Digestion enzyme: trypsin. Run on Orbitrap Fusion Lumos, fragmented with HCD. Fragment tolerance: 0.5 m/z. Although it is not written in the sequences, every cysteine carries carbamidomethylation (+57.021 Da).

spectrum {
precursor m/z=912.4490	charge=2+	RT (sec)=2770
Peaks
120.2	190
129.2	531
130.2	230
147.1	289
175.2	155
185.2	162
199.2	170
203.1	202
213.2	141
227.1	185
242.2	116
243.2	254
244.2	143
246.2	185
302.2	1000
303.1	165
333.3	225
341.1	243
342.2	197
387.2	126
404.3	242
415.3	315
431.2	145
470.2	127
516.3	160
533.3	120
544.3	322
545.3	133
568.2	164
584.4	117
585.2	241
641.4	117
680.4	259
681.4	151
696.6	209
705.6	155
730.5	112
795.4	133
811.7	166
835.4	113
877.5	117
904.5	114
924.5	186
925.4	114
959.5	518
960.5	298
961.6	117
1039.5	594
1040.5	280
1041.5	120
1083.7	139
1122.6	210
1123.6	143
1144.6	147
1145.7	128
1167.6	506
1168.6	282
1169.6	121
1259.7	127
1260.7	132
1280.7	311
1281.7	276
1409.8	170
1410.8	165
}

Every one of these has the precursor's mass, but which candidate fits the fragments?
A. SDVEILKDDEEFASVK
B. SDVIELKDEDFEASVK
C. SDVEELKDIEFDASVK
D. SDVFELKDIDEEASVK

(B)
The b and y ions that match come to 16 for A, 20 for B, 9 for C and 8 for D.

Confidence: 99%
What each peak is: [(147.1, "y1"), (246.2, "y2"), (333.3, "y3"), (404.3, "y4"), (533.3, "y5"), (680.4, "y6"), (795.4, "y7"), (924.5, "y8"), (1039.5, "y9"), (1167.6, "y10"), (584.4, "y10(2+)"), (1280.7, "y11"), (1409.8, "y12"), (705.6, "y12(2+)"), (811.7, "y14(2+)"), (203.1, "b2"), (302.2, "b3"), (415.3, "b4"), (544.3, "b5"), (1144.6, "b10"), (129.2, "y1-18"), (175.2, "a2"), (387.2, "a4 or y4-17"), (516.3, "a5 or y5-17"), (120.2, "imm F"), (545.3, "b5 M+1"), (681.4, "y6 M+1"), (925.4, "y8 M+1"), (1040.5, "y9 M+1"), (1145.7, "b10 M+1"), (1168.6, "y10 M+1"), (1281.7, "y11 M+1"), (1410.8, "y12 M+1")]